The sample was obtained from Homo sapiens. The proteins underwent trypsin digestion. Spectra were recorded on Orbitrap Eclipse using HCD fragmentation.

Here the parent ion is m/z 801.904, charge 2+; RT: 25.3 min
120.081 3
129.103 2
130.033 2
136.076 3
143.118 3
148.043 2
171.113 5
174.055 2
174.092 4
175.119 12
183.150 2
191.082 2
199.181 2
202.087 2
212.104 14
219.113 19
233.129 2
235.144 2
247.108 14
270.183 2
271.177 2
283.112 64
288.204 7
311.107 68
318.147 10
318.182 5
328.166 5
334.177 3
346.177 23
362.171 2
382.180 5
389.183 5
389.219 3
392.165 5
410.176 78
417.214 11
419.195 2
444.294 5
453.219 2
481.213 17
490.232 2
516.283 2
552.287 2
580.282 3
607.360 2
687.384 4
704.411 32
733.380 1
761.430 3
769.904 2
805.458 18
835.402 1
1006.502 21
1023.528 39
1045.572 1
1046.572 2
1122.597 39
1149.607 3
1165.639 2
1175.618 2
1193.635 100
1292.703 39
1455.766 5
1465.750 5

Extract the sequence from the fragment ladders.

With a charge of 2+, the precursor at m/z 801.904 amounts to 1601.793 Da as a neutral molecule.

We read the y series from the C-terminus, starting from water plus a proton (19.018):
y1 175.119: +156.101 = R
y2 288.204: +113.085 = L/I
y 444.294: +156.090 = tentatively R, or G + V, order unknown
y 607.360: +163.066 = Y
y 704.411: +97.051 = P
y 805.458: +101.047 = T
y 1023.528: +218.070 = tentatively A + M(+15.99), or M + S, order unknown
y 1122.597: +99.069 = V
y 1193.635: +71.038 = A
y 1292.703: +99.068 = V
y 1455.766: +163.063 = Y
The whole peptide (MH+) lies 147.03 above the last y ion, matching M(+15.99)

b series, read from the N-terminus, beginning at a proton (1.007):
b2 311.107: +310.100 = tentatively M(+15.99) + Y, order unknown
b3 410.176: +99.069 = V
b4 481.213: +71.037 = A
b5 580.282: +99.069 = V

That gives M[Oxidation]YVAV<gap 218.070>TPY<gap 156.090>LR; these steps do not settle the rest. Each L may be isoleucine.

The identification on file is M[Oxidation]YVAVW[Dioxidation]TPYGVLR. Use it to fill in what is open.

Gap 218.070 -> W[Dioxidation] (218.069)
Gap 156.090 -> GV (156.090)
The peptide's calculated mass is 1601.791 Da.

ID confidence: 0.90
Peaks accounted for: 1193.635 y10; 410.176 b3; 311.107 b2; 283.112 a2; 1023.528 y8; 1292.703 y11; 1122.597 y9; 704.411 y6; 346.177 b3-CH4SO; 1006.502 y8-NH3; 805.458 y7; 481.213 b4; 247.108 b2-CH4SO; 175.119 y1; 417.214 b4-CH4SO; 318.147 int(VW[Dioxidation]); 288.204 y2; 382.180 a3; 1455.766 y12; 392.165 b3-H2O; 389.183 int(AVW[Dioxidation]); 444.294 y4; 171.113 int(VA); 687.384 y6-NH3; 136.076 imm Y; 580.282 b5; 143.118 int(VA-CO); 334.177 int(YVA); 516.283 b5-CH4SO; 552.287 a5; 1175.618 y10-H2O; 362.171 int(TPY); 769.904 p-CH4SO++; 419.195 int(VW[Dioxidation]T); 490.232 int(AVW[Dioxidation]T); 270.183 int(VAV); 607.360 y5; 453.219 a4; 271.177 y2-NH3; 835.402 b7-CH4SO